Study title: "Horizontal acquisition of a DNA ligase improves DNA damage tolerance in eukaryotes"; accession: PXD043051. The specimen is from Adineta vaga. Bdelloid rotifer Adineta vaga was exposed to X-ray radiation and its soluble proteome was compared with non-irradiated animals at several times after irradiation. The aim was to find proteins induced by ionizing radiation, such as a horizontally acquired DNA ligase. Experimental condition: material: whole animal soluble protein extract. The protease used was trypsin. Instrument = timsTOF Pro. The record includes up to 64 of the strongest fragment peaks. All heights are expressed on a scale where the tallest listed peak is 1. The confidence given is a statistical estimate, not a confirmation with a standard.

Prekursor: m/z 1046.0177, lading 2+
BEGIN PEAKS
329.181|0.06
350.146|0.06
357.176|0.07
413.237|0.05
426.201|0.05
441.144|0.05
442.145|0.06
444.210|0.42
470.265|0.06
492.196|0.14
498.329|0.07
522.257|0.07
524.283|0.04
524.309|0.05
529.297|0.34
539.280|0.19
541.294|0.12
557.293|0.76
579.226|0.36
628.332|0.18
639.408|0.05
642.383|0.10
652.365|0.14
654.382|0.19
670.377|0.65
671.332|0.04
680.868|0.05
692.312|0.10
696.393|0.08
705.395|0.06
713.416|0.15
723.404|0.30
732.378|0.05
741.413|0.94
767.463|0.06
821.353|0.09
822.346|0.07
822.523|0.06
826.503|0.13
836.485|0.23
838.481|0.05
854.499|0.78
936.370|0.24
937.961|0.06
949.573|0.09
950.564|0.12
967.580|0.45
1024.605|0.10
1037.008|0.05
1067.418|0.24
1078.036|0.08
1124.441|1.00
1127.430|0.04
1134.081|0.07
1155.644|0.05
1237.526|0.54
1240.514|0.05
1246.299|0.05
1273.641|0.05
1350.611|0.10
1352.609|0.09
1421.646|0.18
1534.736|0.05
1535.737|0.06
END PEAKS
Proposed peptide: SLQDIIAILGMDELSDDDK
Confidence: secure
PTMs: none
Calculated mass: 2090.0089 Da
Mass error: +5.7 ppm
Order not fixed by the main ion series: S1-Q3, D16-K19
Fragment annotation:
BEGIN PEAKS
329.181|0.06 [b3]
350.146|0.06 [?]
357.176|0.07 [internal-LQD]
413.237|0.05 [internal-DIIA]
426.201|0.05 [b4-18]
441.144|0.05 [?]
442.145|0.06 [?]
444.210|0.42 [b4]
470.265|0.06 [internal-LQDI]
492.196|0.14 [y4]
498.329|0.07 [?]
522.257|0.07 [?]
524.283|0.04 [?]
524.309|0.05 [?]
529.297|0.34 [a5]
539.280|0.19 [b5-18]
541.294|0.12 [?]
557.293|0.76 [b5]
579.226|0.36 [y5]
628.332|0.18 [?]
639.408|0.05 [?]
642.383|0.10 [a6]
652.365|0.14 [b6-18]
654.382|0.19 [?]
670.377|0.65 [b6]
671.332|0.04 [?]
680.868|0.05 [?]
692.312|0.10 [y6]
696.393|0.08 [?]
705.395|0.06 [?]
713.416|0.15 [a7]
723.404|0.30 [b7-18]
732.378|0.05 [?]
741.413|0.94 [b7]
767.463|0.06 [?]
821.353|0.09 [y7]
822.346|0.07 [?]
822.523|0.06 [?]
826.503|0.13 [a8]
836.485|0.23 [b8-18]
838.481|0.05 [?]
854.499|0.78 [b8]
936.370|0.24 [?]
937.961|0.06 [?]
949.573|0.09 [b9-18]
950.564|0.12 [b9-17]
967.580|0.45 [b9]
1024.605|0.10 [b10]
1037.008|0.05 [parent-18^2+]
1067.418|0.24 [y9]
1078.036|0.08 [?]
1124.441|1.00 [y10]
1127.430|0.04 [?]
1134.081|0.07 [?]
1155.644|0.05 [b11]
1237.526|0.54 [y11]
1240.514|0.05 [?]
1246.299|0.05 [?]
1273.641|0.05 [?]
1350.611|0.10 [y12]
1352.609|0.09 [?]
1421.646|0.18 [y13]
1534.736|0.05 [y14]
1535.737|0.06 [y14 isotope]
END PEAKS